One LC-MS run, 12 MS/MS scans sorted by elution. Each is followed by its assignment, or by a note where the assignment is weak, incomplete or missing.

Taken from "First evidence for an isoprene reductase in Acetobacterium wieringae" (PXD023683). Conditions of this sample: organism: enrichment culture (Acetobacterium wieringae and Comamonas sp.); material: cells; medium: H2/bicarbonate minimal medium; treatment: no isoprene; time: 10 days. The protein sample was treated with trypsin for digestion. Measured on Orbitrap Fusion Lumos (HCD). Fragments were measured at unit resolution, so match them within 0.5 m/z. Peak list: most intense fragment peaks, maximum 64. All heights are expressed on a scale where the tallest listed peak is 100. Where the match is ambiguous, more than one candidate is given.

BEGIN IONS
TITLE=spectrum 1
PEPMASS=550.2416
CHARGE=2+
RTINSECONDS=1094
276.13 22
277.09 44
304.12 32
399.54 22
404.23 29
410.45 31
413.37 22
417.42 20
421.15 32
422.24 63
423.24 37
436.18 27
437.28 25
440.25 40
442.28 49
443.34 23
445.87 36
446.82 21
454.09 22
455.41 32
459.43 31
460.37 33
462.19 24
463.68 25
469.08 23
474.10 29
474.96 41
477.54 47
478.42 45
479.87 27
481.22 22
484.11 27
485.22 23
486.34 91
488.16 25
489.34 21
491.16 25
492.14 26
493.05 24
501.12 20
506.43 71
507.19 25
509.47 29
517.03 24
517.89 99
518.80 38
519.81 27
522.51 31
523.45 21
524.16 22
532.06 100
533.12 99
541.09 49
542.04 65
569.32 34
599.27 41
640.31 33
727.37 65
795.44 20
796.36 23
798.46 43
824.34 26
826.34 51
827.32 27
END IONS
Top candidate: GDEASAEQHR
Probability correct: 85%
Next best: something else (confidence 15%)
Molecular formula: C42H66N16O19 | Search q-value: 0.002 | Order taken from the database: G1-E3, Q8-R10
Peaks accounted for:
422.24  y3-H2O
440.25  y3
541.09  precursor-H2O++
569.32  y4
640.31  y5
727.37  y6
798.46  y7

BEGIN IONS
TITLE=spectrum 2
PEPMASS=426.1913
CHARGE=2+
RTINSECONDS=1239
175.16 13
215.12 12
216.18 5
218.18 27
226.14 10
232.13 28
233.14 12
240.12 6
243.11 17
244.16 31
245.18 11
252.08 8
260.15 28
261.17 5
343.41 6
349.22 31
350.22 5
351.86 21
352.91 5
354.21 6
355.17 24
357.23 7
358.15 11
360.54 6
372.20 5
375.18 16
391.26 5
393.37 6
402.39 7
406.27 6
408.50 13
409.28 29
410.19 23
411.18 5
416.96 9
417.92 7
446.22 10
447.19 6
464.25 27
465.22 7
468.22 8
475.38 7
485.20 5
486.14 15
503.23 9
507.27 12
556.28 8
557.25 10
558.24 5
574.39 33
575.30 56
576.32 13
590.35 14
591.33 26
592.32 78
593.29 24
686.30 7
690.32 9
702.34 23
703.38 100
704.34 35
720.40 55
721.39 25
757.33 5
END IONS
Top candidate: MQQDMAK
Probability correct: 90%
Molecular formula: C33H58N10O12S2 | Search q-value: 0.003 | Order taken from the database: A6-K7
Peaks accounted for:
218.18  y2
232.13  a2
243.11  b2-NH3
260.15  b2
349.22  y3
350.22  y3 isotope
446.22  y4-H2O
464.25  y4
465.22  y4 isotope
485.20  b4-H2O
486.14  b4-NH3
503.23  b4
575.30  y5-NH3
576.32  y5-NH3 isotope
592.32  y5
593.29  y5 isotope
702.34  y6-H2O
703.38  y6-NH3
704.34  y6-NH3 isotope
720.40  y6
721.39  y6 isotope

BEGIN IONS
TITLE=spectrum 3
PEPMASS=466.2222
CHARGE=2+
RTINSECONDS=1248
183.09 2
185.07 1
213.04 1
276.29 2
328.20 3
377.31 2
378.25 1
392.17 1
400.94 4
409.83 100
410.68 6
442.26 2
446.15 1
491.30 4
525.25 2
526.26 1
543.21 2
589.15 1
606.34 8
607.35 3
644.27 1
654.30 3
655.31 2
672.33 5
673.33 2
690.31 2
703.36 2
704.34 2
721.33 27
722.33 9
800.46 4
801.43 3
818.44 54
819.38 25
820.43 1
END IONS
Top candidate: IPDDNTEK
Probability correct: 98%
Molecular formula: C38H62N10O17 | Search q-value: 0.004 | Order taken from the database: T6-K8
Peaks accounted for:
377.31  y3
409.83  y7++
491.30  y4
606.34  y5
607.35  y5 isotope
704.34  y6-NH3
721.33  y6
722.33  y6 isotope
800.46  y7-H2O
818.44  y7
819.38  y7 isotope

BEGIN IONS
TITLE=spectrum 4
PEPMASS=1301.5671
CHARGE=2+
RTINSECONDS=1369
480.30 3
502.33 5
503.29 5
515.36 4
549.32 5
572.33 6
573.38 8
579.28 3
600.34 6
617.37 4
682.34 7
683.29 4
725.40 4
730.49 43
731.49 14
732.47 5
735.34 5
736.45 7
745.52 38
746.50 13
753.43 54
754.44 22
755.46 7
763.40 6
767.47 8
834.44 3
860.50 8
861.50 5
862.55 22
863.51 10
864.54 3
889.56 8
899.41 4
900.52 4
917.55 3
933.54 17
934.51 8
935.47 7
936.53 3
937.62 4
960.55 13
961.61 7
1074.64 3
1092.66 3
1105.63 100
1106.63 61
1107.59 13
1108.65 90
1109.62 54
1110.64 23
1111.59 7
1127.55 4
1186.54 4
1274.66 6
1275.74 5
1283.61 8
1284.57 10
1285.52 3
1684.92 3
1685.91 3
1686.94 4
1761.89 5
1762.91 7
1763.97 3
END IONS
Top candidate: no reliable match

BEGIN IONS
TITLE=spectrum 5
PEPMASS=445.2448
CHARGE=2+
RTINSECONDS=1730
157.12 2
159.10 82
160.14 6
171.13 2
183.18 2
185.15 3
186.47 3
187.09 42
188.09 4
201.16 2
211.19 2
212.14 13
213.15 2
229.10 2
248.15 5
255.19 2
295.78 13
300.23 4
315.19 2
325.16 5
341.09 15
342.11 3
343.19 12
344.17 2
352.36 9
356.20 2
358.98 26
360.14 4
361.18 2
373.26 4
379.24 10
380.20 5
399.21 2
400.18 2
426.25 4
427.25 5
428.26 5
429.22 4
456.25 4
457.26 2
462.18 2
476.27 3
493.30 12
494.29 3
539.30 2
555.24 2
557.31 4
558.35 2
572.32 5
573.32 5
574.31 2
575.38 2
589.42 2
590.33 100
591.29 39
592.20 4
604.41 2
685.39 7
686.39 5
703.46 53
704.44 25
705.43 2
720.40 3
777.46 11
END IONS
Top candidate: SVLPNMTK
Probability correct: 85%
Next best: something else (confidence 15%)
Molecular formula: C38H68N10O12S | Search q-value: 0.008 | Order taken from the database: S1-V2, T7-K8
Peaks accounted for:
159.10  a2
187.09  b2
248.15  y2
295.78  y5++
300.23  b3
343.19  y6-H2O++
352.36  y6++
379.24  y3
476.27  y4-NH3
493.30  y4
572.32  y5-H2O
590.33  y5
591.29  y5 isotope
685.39  y6-H2O
703.46  y6
704.44  y6 isotope

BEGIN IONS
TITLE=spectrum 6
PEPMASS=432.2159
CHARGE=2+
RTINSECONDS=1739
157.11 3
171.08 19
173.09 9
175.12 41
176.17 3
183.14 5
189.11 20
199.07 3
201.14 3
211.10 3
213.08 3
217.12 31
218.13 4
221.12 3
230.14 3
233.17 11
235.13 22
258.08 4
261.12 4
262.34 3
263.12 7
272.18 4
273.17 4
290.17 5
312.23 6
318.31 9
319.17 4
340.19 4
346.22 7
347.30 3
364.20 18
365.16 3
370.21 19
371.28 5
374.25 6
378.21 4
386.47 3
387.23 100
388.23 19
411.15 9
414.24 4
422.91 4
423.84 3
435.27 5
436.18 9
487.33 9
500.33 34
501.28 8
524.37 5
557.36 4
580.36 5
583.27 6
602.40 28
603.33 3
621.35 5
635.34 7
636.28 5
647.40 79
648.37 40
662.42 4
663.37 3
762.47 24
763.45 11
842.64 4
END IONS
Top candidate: none found

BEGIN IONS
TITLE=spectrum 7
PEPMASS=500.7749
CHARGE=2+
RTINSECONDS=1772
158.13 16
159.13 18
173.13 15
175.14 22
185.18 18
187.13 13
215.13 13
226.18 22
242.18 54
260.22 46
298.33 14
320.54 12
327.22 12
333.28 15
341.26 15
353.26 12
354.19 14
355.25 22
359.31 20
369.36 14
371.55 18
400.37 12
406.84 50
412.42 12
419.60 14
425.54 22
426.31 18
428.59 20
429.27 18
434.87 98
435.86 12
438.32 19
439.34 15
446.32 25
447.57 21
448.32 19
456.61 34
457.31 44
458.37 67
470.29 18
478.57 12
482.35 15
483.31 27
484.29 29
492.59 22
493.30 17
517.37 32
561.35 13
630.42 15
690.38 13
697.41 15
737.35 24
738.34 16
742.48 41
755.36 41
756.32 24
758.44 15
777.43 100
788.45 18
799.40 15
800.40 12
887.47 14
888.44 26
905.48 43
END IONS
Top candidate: ESGPLALSAR
Probability correct: 80%
Next best: something else (confidence 20%)
Peaks accounted for:
158.13  y1-NH3
175.14  y1
333.28  y3
353.26  b4-H2O
429.27  y4-NH3
446.32  y4
484.29  b5
517.37  y5
630.42  y6
737.35  b8-H2O
755.36  b8
756.32  b8 isotope

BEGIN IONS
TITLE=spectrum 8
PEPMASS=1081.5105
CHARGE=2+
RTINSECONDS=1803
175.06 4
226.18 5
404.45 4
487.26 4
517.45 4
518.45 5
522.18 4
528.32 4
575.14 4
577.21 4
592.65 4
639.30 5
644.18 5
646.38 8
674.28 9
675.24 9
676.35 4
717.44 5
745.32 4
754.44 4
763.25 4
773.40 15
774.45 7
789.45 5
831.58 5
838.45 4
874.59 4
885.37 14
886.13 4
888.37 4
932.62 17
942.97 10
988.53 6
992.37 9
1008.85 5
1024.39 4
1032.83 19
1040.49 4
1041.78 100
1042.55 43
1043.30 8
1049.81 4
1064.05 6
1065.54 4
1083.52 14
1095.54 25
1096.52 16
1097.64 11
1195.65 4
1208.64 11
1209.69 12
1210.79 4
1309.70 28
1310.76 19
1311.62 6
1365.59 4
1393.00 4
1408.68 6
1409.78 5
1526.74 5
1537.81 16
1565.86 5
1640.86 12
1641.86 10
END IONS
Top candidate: unknown

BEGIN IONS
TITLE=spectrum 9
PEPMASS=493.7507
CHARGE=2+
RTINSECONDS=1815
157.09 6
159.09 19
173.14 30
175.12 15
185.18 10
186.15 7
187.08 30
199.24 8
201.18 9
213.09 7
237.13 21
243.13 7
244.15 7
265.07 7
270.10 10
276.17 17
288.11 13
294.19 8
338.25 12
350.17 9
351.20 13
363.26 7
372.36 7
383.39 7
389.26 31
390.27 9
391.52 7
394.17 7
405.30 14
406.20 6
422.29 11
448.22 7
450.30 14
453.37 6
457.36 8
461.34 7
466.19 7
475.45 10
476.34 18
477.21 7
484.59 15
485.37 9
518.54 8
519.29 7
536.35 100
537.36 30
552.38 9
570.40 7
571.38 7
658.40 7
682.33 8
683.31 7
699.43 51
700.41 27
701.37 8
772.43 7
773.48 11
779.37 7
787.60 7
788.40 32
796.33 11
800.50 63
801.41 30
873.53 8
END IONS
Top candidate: GETYFITR
Probability correct: 98%
Molecular formula: C45H67N11O14 | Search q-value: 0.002 | Order taken from the database: G1-E2
Peaks accounted for:
157.09  y1-H2O
159.09  a2
175.12  y1
187.08  b2
270.10  b3-H2O
276.17  y2
288.11  b3
350.17  y5++
389.26  y3
390.27  y3 isotope
484.59  precursor-H2O++
519.29  y4-NH3
536.35  y4
537.36  y4 isotope
682.33  y5-NH3
699.43  y5
700.41  y5 isotope
800.50  y6
801.41  y6 isotope

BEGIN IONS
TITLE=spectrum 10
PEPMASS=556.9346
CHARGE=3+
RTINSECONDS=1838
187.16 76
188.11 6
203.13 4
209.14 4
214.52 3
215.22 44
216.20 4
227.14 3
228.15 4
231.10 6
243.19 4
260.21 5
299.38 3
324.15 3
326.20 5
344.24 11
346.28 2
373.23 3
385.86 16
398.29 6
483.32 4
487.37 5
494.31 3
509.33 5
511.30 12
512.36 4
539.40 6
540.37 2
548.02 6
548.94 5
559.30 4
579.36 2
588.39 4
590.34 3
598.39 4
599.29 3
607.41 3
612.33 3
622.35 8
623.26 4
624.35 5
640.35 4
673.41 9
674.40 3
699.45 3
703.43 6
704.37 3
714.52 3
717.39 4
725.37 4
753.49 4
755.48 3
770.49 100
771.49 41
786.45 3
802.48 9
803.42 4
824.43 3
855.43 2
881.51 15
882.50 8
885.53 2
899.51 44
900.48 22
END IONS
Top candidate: no reliable match

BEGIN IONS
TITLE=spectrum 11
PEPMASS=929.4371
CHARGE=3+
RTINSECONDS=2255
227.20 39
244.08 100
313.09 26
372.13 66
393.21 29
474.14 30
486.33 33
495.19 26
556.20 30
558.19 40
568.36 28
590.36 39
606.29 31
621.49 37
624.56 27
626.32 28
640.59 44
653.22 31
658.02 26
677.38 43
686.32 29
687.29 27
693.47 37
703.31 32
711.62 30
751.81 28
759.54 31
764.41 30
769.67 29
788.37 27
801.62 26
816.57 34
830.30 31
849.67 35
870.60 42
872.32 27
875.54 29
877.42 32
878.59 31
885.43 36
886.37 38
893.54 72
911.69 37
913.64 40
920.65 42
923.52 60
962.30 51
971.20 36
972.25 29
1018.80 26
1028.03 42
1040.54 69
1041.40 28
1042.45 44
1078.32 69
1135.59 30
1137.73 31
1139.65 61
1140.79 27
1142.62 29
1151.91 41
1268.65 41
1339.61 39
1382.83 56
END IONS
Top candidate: DQQIFTIDGDDAKDFDDAVSLTQTK
Probability correct: 95%
Molecular formula: C119H184N30O47 | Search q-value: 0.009 | Order taken from the database: D1-Q2, T6-I7, G9-D11, A12-K13, D14-V19, L21-K25
Peaks accounted for:
244.08  b2
372.13  b3
590.36  y5
677.38  y6
769.67  y14++
913.64  y17++
923.52  precursor-H2O+++
971.20  y18++
1078.32  y20++
1142.62  y21-H2O++
1151.91  y21++
1339.61  y12

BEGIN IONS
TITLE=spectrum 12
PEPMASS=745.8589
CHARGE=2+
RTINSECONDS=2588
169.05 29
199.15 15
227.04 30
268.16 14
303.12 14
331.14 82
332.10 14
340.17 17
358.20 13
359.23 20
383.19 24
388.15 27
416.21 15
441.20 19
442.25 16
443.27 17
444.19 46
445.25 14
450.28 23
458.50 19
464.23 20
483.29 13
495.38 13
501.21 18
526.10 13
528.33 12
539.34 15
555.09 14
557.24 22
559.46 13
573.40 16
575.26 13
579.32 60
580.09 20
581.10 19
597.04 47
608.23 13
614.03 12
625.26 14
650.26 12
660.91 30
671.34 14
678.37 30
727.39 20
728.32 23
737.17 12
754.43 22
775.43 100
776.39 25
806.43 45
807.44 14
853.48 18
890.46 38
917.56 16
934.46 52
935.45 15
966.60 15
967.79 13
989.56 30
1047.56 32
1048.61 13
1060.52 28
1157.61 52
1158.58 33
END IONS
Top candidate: unknown